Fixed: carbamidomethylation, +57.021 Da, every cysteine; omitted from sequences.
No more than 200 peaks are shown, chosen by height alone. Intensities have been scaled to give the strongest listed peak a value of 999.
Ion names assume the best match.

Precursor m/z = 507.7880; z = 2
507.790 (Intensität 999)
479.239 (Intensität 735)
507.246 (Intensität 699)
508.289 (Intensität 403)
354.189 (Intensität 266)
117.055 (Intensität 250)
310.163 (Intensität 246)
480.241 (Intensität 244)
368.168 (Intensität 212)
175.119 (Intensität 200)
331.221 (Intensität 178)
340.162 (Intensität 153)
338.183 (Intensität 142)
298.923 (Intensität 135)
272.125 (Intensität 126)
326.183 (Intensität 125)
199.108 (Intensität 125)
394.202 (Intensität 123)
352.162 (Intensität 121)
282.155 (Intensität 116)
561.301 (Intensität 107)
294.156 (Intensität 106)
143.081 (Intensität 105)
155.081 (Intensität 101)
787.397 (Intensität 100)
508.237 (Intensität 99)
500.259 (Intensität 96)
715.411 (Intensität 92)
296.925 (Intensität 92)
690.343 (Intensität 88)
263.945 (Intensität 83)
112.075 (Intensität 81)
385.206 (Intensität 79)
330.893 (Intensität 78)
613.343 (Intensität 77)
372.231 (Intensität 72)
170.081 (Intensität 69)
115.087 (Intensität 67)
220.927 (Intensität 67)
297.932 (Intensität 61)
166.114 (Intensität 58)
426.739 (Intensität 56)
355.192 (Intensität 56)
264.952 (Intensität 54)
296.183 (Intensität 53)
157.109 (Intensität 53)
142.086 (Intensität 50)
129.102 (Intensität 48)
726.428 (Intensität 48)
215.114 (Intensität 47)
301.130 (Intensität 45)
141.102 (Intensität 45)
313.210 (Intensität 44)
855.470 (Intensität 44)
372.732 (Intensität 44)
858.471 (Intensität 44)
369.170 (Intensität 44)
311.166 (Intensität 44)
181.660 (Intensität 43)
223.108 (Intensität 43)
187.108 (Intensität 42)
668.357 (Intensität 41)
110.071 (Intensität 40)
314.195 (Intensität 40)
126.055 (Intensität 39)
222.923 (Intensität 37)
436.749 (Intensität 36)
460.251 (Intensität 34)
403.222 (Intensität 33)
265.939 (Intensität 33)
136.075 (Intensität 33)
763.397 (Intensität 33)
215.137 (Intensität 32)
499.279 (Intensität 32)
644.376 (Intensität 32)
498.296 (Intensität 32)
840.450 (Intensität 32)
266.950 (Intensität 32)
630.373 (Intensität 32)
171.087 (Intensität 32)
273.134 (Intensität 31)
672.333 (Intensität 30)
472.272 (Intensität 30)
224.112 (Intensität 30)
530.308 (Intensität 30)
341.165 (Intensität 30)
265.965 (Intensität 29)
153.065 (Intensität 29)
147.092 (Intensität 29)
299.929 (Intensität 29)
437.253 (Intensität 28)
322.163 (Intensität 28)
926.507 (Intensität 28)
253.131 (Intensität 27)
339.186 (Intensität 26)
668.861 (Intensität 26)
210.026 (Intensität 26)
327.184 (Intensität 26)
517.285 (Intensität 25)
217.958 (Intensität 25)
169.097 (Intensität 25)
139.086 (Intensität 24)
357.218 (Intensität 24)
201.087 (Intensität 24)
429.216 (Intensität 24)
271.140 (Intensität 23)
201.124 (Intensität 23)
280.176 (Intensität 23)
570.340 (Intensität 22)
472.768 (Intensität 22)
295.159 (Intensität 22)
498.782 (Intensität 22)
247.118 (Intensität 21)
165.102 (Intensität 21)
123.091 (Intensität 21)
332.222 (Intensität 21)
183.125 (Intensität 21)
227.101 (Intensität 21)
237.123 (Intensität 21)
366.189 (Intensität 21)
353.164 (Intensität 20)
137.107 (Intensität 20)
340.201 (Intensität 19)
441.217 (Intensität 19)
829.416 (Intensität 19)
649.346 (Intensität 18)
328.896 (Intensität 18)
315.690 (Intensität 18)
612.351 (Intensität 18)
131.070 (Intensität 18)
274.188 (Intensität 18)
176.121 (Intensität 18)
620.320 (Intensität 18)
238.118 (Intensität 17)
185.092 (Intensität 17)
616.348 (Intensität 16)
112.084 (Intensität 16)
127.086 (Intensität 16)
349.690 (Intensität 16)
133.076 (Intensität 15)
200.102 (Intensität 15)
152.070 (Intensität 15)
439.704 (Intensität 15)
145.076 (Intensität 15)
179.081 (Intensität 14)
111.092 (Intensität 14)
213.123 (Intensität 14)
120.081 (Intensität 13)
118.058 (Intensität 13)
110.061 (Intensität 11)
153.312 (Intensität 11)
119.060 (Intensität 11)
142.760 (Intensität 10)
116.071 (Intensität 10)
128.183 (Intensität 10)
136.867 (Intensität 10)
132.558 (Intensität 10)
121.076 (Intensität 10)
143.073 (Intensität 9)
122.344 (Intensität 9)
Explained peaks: 175.119 -> y1 +R, 331.221 -> y2 +R, 517.285 -> y4 +AD, 630.373 -> y5 +L, 315.690 -> y5++, 372.231 -> y6++ +L, 436.749 -> y7++ +E, 472.272 -> y8++ +A, 143.081 -> b2 +AA, 272.125 -> b3 +E, 385.206 -> b4 +L, 498.296 -> b5 +L, 840.450 -> b8 +ADR, 157.109 -> y1-H2O, 313.210 -> y2-H2O, 314.195 -> y2-NH3, 429.216 -> y3-NH3, 500.259 -> y4-NH3, 612.351 -> y5-H2O, 613.343 -> y5-NH3, 726.428 -> y6-NH3, 855.470 -> y7-NH3, 926.507 -> y8-NH3, 115.087 -> a2, 498.782 -> p-H2O++, 499.279 -> p-NH3++, 507.790 -> p++, 176.121 -> y1 13C, 332.222 -> y2 13C, 372.732 -> y6++ 13C, 437.253 -> y7++ 13C, 508.289 -> p++ 13C
Candidate peptides:
* AAELLADRR	99%
Chemical formula: C42H75N15O14
Calculated mass: 1013.5618 Da
Precursor error: -0.3 ppm
Share of listed intensity explained: 29%
Cleavages seen: 7 of 8
Precursor neutral mass: 1013.561 Da
Order not shown by the fragments: A6-D7

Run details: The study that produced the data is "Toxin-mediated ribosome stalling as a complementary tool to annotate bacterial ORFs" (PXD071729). The sample derives from Mycobacterium tuberculosis H37Rv. Proteolysis was carried out with trypsin. Data acquired on Orbitrap Eclipse.